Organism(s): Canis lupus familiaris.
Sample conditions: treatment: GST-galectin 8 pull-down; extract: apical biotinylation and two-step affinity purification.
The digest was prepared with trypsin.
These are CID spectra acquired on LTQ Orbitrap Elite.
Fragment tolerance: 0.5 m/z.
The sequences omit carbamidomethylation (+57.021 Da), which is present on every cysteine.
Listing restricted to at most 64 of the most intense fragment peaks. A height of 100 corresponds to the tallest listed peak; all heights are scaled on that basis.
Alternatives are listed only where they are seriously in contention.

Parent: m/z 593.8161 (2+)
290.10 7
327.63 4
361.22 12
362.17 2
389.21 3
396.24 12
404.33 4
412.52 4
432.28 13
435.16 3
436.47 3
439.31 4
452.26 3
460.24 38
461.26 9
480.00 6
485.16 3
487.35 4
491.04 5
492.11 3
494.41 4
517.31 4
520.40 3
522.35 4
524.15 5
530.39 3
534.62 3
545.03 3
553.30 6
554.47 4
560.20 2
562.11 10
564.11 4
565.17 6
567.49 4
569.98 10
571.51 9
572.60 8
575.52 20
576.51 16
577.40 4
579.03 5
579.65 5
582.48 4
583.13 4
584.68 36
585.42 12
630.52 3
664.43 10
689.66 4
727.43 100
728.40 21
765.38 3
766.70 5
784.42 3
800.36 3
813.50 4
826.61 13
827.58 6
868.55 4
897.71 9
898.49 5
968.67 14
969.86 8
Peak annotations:
| m/z | ion |
|---|---|
| 630.52 | y5+ |
| 727.43 | y6+ +P |
| 826.61 | y7+ +V |
| 897.71 | y8+ +A |
| 968.67 | y9+ +A |
| 290.10 | b3+ +AM[+15.9949]A |
| 361.22 | b4+ +A |
| 460.24 | b5+ +V |
| 800.36 | b8+ +PQD |
| 432.28 | a5+ |
| 584.68 | precursor-H2O++ |
| 362.17 | b4+ isotope |
| 461.26 | b5+ isotope |
| 728.40 | y6+ isotope |
| 827.58 | y7+ isotope |
| 969.86 | y9+ isotope |
Top hit: AM[+15.9949]AAVPQDVIR, probability 0.99
Precursor mass error: +0.0 ppm; Share of listed intensity explained: 53%; Protein: BOS complex subunit NCLN (NCLN, A0A8I3NGV2); Organism: Canis lupus